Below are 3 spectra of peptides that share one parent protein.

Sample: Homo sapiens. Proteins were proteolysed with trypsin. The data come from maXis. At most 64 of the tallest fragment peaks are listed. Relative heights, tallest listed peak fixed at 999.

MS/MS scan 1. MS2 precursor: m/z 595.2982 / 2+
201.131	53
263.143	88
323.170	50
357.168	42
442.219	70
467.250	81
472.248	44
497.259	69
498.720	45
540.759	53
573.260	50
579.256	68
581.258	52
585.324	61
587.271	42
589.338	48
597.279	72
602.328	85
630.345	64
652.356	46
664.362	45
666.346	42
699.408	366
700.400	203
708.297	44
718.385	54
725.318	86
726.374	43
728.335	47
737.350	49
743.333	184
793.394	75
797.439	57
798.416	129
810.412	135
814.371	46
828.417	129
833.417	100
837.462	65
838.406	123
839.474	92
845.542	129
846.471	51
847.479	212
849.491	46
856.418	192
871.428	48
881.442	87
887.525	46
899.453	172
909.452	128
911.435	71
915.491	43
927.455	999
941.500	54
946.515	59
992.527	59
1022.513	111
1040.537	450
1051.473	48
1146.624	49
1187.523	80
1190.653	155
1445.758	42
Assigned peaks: 263.143 [y2 +LM] | 833.417 [y7] | 743.333 [b6] | 856.418 [b7 +I] | 927.455 [b8 +A] | 1040.537 [b9 +L] | 725.318 [b6-H2O] | 838.406 [b7-H2O] | 909.452 [b8-H2O] | 828.417 [a7]
ID: ENLDRDIALM
Reliability: 0.99
Alternatives: none

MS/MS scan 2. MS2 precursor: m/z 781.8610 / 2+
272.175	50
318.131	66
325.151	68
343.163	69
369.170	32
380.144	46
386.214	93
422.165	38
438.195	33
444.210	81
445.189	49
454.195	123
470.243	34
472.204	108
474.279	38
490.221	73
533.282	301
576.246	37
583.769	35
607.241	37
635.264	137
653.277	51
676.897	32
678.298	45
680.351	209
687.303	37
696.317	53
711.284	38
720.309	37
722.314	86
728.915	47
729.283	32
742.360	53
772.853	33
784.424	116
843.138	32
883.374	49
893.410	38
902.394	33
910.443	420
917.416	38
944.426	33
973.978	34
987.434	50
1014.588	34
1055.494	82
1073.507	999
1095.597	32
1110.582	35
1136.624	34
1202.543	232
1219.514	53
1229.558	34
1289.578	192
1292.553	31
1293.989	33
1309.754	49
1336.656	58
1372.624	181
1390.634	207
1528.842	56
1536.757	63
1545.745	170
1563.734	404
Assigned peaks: 272.175 [y2 +PR] | 386.214 [y3 +N] | 533.282 [y4 +F] | 680.351 [y5 +F] | 910.443 [y7 +Q(+0.98)T] | 1073.507 [y8 +Y] | 1202.543 [y9 +E] | 1289.578 [y10 +S] | 1390.634 [y11 +T] | 490.221 [b5] | 653.277 [b6 +Y] | 883.374 [b8 +Q(+0.98)T] | 893.410 [y7-NH3] | 1055.494 [y8-H2O] | 1372.624 [y11-H2O] | 687.303 [y11-NH3++] | 343.163 [b4-H2O] | 472.204 [b5-H2O] | 635.264 [b6-H2O] | 772.853 [prec-H2O++] | 318.131 [int TSE] | 380.144 [int SEY]
ID: TATSEYQ(+0.98)TFFNPR
Reliability: 0.95
Alternatives: none

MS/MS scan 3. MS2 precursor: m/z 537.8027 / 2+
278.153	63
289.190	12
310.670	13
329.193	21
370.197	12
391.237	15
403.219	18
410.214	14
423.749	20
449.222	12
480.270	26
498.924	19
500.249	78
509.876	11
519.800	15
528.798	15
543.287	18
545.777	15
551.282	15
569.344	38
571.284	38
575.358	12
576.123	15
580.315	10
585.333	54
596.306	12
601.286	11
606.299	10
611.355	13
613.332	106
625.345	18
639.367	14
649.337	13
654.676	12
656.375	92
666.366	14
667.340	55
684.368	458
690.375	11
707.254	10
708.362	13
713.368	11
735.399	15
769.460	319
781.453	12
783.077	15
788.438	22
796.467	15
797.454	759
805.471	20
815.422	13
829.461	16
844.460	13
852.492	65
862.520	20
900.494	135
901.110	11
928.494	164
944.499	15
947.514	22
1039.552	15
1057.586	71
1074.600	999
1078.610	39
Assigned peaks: 278.153 [y2 +MK] | 391.237 [y3 +L] | 575.358 [y5 +IA] | 423.749 [y7++ +RD] | 500.249 [b4] | 613.332 [b5 +I] | 684.368 [b6 +A] | 797.454 [b7 +L] | 928.494 [b8 +M] | 829.461 [y7-NH3] | 944.499 [y8-NH3] | 596.306 [b5-NH3] | 666.366 [b6-H2O] | 667.340 [b6-NH3] | 585.333 [a5] | 656.375 [a6] | 769.460 [a7] | 900.494 [a8] | 528.798 [prec-H2O++] | 1074.600 [prec]
ID: LDRDIALMK
Reliability: 0.99
Alternatives: none

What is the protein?
Prothrombin (F2, P00734).

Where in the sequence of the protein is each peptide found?
TATSEYQTFFNPR (315-327), ENLDRDIALM (457-466), LDRDIALMK (459-467).

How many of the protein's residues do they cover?
24 of 622 amino acid residues (4%).